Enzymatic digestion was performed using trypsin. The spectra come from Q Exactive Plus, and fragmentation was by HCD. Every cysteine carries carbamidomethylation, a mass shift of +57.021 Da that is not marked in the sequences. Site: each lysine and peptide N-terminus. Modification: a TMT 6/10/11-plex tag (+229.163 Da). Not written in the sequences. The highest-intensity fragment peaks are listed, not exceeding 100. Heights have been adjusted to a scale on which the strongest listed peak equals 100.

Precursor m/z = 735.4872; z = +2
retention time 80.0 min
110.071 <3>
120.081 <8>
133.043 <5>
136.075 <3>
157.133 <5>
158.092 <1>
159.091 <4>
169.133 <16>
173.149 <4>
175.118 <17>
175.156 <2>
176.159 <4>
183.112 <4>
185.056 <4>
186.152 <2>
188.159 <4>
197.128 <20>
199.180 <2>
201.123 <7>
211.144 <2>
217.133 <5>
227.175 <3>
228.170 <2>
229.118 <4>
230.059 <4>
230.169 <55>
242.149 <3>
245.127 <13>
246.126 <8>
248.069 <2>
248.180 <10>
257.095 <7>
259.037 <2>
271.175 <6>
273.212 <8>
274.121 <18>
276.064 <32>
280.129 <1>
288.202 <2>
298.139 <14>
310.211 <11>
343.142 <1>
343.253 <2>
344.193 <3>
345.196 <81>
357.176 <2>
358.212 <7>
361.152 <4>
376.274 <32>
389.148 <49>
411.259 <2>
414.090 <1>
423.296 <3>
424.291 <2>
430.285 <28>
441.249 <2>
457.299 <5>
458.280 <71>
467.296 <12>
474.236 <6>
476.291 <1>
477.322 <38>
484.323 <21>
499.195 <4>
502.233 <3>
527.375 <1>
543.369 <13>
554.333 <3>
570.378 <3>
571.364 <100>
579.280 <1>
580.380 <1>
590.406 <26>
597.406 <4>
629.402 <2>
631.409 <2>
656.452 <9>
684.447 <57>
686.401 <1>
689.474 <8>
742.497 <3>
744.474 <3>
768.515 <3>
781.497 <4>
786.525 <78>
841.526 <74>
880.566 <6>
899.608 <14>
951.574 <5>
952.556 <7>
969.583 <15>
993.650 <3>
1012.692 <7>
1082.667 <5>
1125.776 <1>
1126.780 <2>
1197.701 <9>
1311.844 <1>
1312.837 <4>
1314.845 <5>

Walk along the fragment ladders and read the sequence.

Taking the precursor at m/z 735.4872 with its charge of 2+, we get a neutral mass of 1468.960 Da.

The y-ion series, read from the C-terminus, with a start of 19.018 (water plus a proton):
y1 376.274: +357.256 = K(+229.16)
y2 477.322: +101.048 = T
y3 590.406: +113.084 = L/I
y4 689.474: +99.068 = V
y5 786.525: +97.051 = P
y6 899.608: +113.083 = L/I
y7 1012.692: +113.084 = L/I
y8 1125.776: +113.084 = L/I
What remains between the final y ion and the whole peptide (MH+)? 344.19 = D with the terminal +229.16

The b ladder begins at 1.007 (a proton) and is read from the N-terminus:
b1 345.196: +344.189 = D with the terminal +229.16
b2 458.280: +113.084 = L/I
b3 571.364: +113.084 = L/I
b4 684.447: +113.083 = L/I
b5 781.497: +97.050 = P
b6 880.566: +99.069 = V
b7 993.650: +113.084 = L/I
Taking water and the last b ion from MH+ leaves 458.31 = possibly K(+229.16) + T (order not shown)

The peptide that matches is DILLPVITK, with a calculated mass of 1468.963 Da. The masses do not tell L from I, so that choice is not read from the ladders.

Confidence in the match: 99%
Annotation: 571.364 [b3], 345.196 [b1], 786.525 [y5], 458.280 [b2], 684.447 [b4], 230.169 [intact tag], 477.322 [y2], 376.274 [y1], 430.285 [a2], 590.406 [y3], 197.128 [internal PV], 169.133 [internal PV-CO], 899.608 [y6], 543.369 [a3], 310.211 [internal LPV], 656.452 [a4], 689.474 [y4], 1012.692 [y7], 880.566 [b6], 781.497 [b5], 768.515 [y5-H2O], 993.650 [b7], 227.175 [internal IL], 423.296 [internal LLPV], 211.144 [internal LP], 199.180 [internal IL-CO], 411.259 [internal PVIT], 1125.776 [y8]